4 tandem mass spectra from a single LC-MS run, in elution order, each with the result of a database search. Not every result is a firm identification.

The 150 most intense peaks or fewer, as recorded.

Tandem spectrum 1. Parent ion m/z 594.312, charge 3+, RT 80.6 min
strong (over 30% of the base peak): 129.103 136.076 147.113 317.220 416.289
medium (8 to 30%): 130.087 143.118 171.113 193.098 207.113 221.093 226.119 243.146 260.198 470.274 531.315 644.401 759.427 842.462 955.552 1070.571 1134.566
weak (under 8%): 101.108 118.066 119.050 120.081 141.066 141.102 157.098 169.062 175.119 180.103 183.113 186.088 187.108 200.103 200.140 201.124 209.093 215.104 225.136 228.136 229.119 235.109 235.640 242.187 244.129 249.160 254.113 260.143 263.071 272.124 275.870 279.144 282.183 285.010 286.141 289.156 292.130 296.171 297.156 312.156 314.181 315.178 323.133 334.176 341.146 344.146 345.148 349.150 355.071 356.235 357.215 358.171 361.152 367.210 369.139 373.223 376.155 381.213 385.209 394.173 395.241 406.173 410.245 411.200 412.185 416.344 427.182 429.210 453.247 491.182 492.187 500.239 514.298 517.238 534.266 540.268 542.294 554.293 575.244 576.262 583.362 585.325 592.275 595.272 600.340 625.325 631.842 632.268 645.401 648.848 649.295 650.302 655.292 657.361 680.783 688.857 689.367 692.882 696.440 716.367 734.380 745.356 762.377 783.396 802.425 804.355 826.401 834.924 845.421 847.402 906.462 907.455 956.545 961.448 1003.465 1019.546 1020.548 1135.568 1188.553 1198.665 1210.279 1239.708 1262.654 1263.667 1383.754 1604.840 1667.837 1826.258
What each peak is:
m/z 147.113: y1 +K
m/z 260.198: y2 +L
m/z 317.220: y3 +G
m/z 416.289: y4 +V
m/z 531.315: y5 +D
m/z 644.401: y6 +L
m/z 759.427: y7 +D
m/z 906.462: y8 +M[+15.9949]
m/z 1019.546: y9 +L
m/z 1134.566: y10 +D
m/z 631.842: y11²⁺ +K
m/z 688.857: y12²⁺ +N
m/z 1667.837: y15 +GYA
m/z 171.113: b2 +IG
m/z 334.176: b3 +Y
m/z 762.377: b7
m/z 129.103: y1-H2O
m/z 130.087: y1-NH3
m/z 242.187: y2-H2O
m/z 842.462: y8-CH4SO
m/z 955.552: y9-CH4SO
m/z 1070.571: y10-CH4SO
m/z 1198.665: y11-CH4SO
m/z 1383.754: y13-CH4SO
m/z 315.178: b6-H2O²⁺
m/z 745.356: b7-NH3
m/z 143.118: a2
m/z 734.380: a7
m/z 157.098: internal VG
m/z 186.088: internal AN
m/z 187.108: internal DV-CO
m/z 193.098: internal GY-CO
m/z 201.124: internal DL-CO
m/z 207.113: internal YA-CO
m/z 215.104: internal DV
m/z 221.093: internal GY
m/z 229.119: internal DL
m/z 235.109: internal YA
m/z 243.146: internal NK
m/z 244.129: internal KD
m/z 263.071: internal M[+15.9949]D
m/z 272.124: internal DVG
m/z 292.130: internal GYA
m/z 314.181: internal ANK
m/z 344.146: internal DLD
m/z 349.150: internal YAN
m/z 357.215: internal KDL
m/z 358.171: internal NKD
m/z 376.155: internal DLM[+15.9949]
m/z 385.209: internal LDVG
m/z 406.173: internal GYAN
m/z 429.210: internal ANKD
m/z 491.182: internal DLM[+15.9949]D
m/z 101.108: imm K
m/z 136.076: imm Y
m/z 345.148: internal DLD M+1
m/z 492.187: internal DLM[+15.9949]D M+1
m/z 645.401: y6 M+1
m/z 1020.548: y9 M+1
m/z 1135.568: y10 M+1
Proposed sequence: IGYANKDLM[+15.9949]DLDVGLK
Conf.: moderate
Neutral mass: 1779.914 Da

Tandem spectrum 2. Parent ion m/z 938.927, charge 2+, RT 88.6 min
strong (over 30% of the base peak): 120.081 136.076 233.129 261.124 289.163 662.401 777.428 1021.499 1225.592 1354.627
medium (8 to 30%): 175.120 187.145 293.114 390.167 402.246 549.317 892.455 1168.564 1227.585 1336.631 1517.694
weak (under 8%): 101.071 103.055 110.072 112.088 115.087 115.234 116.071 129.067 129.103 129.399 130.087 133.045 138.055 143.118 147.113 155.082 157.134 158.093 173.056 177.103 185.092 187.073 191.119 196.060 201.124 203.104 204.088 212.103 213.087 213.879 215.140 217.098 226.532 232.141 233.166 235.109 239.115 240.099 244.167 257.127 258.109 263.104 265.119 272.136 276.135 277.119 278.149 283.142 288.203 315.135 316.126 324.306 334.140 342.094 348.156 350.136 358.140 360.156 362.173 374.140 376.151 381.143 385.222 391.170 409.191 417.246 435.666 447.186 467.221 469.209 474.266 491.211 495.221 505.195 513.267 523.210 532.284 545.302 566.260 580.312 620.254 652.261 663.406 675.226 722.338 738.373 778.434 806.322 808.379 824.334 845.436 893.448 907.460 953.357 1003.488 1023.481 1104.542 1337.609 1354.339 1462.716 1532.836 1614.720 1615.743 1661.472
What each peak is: none
Proposed sequence: no peptide assigned
Neutral mass: 1875.839 Da

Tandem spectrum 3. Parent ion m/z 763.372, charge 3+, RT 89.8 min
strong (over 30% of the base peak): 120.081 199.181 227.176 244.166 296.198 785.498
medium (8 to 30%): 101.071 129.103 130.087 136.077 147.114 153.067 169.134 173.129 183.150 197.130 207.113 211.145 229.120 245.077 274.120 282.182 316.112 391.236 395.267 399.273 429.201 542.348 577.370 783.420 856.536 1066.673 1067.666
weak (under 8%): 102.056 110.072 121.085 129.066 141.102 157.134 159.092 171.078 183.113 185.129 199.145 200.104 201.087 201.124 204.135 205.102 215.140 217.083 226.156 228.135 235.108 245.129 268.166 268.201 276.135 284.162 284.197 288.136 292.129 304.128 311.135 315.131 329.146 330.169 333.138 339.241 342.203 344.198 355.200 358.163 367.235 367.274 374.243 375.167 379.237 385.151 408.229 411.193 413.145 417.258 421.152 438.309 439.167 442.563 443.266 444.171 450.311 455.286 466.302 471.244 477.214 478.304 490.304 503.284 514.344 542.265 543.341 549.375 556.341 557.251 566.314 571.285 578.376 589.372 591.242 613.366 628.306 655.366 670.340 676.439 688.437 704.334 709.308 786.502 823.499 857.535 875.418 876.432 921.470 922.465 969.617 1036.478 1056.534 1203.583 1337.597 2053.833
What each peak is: none
Proposed sequence: not identified
Neutral mass: 2287.094 Da

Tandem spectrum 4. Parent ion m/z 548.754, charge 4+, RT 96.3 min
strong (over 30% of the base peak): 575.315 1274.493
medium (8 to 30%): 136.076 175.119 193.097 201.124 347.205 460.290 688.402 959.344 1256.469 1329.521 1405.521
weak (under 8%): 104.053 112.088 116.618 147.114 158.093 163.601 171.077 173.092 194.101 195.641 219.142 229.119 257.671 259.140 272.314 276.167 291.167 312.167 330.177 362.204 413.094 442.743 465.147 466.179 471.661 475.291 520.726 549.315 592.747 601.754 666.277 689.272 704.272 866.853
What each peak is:
m/z 175.119: y1 +R
m/z 276.167: y2 +T
m/z 347.205: y3 +A
m/z 460.290: y4 +L
m/z 575.315: y5 +D
m/z 688.402: y6 +L
m/z 959.344: b8
m/z 1274.493: b11 +LSD
m/z 1405.521: b12 +M
m/z 158.093: y1-NH3
m/z 259.140: y2-NH3
m/z 330.177: y3-NH3
m/z 1256.469: b11-H2O
m/z 193.097: a2
m/z 173.092: internal AT
m/z 201.124: internal LS
m/z 229.119: internal LD
m/z 104.053: imm M
m/z 112.088: imm R-NH3
m/z 136.076: imm Y
m/z 194.101: a2 M+1
Proposed sequence: GYTDVQQELSDMVLDLATR + a calcium ion in place of two protons (+37.947 Da) (site open)
Conf.: high
Neutral mass: 2190.987 Da

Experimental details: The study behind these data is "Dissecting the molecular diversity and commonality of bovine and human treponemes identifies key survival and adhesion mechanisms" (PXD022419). Sample conditions: organism: Treponema sp. T19; material: cell pellet. Digest: trypsin. Instrument for these spectra: Q Exactive.